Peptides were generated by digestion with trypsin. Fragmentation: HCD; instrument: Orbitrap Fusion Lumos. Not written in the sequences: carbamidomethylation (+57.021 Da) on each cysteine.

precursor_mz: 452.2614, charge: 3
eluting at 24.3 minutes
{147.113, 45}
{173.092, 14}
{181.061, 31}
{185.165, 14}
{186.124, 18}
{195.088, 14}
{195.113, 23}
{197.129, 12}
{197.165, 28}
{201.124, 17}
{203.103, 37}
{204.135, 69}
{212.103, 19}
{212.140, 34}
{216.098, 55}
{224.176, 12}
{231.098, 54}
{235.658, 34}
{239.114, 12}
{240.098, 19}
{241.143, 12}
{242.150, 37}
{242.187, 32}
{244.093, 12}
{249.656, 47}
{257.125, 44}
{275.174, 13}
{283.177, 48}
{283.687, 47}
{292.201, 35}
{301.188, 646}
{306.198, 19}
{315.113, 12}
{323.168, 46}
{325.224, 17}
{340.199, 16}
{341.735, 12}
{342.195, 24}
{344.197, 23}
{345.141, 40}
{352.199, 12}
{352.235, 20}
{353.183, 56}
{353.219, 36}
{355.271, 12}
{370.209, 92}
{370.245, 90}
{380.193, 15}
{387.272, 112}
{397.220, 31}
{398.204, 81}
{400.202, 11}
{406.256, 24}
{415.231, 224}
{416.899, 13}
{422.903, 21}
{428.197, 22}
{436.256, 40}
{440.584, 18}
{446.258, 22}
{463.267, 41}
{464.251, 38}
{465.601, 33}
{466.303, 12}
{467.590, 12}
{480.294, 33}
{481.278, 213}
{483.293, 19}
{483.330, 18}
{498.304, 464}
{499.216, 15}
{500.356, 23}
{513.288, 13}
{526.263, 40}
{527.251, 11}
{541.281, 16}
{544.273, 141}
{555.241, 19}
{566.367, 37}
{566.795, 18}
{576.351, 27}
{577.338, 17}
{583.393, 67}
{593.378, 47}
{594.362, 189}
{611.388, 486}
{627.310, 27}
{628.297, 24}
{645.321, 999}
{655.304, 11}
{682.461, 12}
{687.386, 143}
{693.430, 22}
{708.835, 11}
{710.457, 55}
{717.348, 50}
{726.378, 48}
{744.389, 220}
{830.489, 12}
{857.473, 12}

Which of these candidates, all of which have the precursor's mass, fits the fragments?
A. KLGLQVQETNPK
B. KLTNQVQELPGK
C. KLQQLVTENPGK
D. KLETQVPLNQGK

C fits best. Count of matched b and y ions: 2 for A, 4 for B, 17 for C and 3 for D.

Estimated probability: 0.99
Matched peaks:
y1	147.113
y2	204.135
y3	301.188
y4	415.231
y5	544.273
y6	645.321
y6++	323.168
y7	744.389
y8	857.473
b2	242.187
b3	370.245
b4	498.304
b4++	249.656
b5	611.388
b5++	306.198
b6	710.457
b7++	406.256
y2-H2O	186.124
y3-H2O	283.177
y4-H2O	397.220
y4-NH3	398.204
y5-H2O	526.263
y5-NH3	527.251
y6-H2O	627.310
y6-NH3	628.297
y7-H2O	726.378
b2-H2O	224.176
b3-H2O	352.235
b3-NH3	353.219
b4-H2O	480.294
b4-NH3	481.278
b4-NH3++	241.143
b5-H2O	593.378
b5-NH3	594.362
b6-NH3	693.430
a5	583.393
a6	682.461
parent-H2O+++	446.258
int VT	201.124
int TE-CO	203.103
int NP	212.103
int EN-CO	216.098
int TE	231.098
int LQ	242.150
int EN	244.093
int QQ	257.125
int TEN	345.141
int LQQ	370.209
int LQQL	483.293